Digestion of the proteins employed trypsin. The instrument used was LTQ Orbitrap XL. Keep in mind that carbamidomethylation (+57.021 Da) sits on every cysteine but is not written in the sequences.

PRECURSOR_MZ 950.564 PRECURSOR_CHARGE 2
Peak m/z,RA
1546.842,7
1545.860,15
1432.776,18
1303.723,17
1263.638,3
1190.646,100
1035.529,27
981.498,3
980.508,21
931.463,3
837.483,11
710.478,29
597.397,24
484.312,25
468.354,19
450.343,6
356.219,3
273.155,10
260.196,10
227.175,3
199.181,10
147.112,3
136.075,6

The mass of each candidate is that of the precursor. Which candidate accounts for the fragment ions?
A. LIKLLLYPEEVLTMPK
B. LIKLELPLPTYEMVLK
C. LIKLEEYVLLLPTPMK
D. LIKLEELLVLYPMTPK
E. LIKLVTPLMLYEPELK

It's B: LIKLELPLPTYEMVLK. In terms of matched b and y ions, the counts are 6 for A, 12 for B, 8 for C, 8 for D and 7 for E.

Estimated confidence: 0.99
Fragment ions:
136.075 Y immonium
147.112 y1
199.181 a2
227.175 b2
260.196 y2
356.219 int. LEL
450.343 b4-H2O
468.354 b4
484.312 int. IKLE
597.397 b5
710.478 b6
837.483 y14^2
980.508 y8
1190.646 y10
1303.723 y11
1432.776 y12
1545.860 y13